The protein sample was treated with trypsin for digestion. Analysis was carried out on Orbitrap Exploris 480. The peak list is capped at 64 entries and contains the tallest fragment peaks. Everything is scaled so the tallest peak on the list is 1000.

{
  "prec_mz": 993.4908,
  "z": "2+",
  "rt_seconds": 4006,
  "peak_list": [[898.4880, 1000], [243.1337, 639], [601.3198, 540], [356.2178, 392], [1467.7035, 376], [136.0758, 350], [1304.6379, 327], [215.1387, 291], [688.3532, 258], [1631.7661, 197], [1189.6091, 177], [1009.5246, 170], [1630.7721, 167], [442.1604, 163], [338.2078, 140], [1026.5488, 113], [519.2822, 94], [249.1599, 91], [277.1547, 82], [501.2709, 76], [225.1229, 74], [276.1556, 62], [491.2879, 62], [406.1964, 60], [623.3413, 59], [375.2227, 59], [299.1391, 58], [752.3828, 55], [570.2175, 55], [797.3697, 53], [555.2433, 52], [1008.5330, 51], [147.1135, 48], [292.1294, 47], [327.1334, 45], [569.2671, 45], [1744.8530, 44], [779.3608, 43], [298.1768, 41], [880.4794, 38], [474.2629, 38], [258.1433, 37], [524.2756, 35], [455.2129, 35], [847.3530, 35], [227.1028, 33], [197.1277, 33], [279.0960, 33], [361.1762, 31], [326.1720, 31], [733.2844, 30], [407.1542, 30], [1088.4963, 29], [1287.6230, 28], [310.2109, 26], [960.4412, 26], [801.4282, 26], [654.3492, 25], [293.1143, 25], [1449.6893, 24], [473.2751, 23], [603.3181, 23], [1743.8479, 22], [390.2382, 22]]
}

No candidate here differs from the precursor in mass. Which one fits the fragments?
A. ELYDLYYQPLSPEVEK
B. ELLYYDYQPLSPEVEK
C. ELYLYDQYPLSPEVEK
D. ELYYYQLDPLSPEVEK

B - ELLYYDYQPLSPEVEK. Match counts for b and y ions: 15 for A, 19 for B, 16 for C and 12 for D.

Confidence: confident
Ion assignments:
136.0758  immonium Y
147.1135  y1
215.1387  a2
225.1229  b2-H2O
227.1028  PE internal
243.1337  b2
249.1599  LY-CO internal
258.1433  y2-H2O
276.1556  y2
277.1547  LY internal
279.0960  YD internal
292.1294  YQ internal
298.1768  PLS internal
299.1391  YY-CO internal
326.1720  PEV internal
327.1334  YY internal
338.2078  b3-H2O
356.2178  b3
375.2227  y3
390.2382  LLY internal
407.1542  DYQ internal
442.1604  YYD internal
455.2129  PEVE internal
491.2879  a4
501.2709  b4-H2O
519.2822  b4
524.2756  PLSPE internal
555.2433  LYYD internal
570.2175  YDYQ internal
601.3198  y5
623.3413  PLSPEV internal
688.3532  y6
779.3608  b6-H2O
797.3697  b6
801.4282  y7
880.4794  y8-H2O
898.4880  y8
960.4412  b7
1008.5330  y9-H2O
1009.5246  y9-NH3
1026.5488  y9
1088.4963  b8
1189.6091  y10
1287.6230  y11-NH3
1304.6379  y11
1449.6893  y12-H2O
1467.7035  y12
1630.7721  y13
1631.7661  y13 13C
1743.8479  y14
1744.8530  y14 13C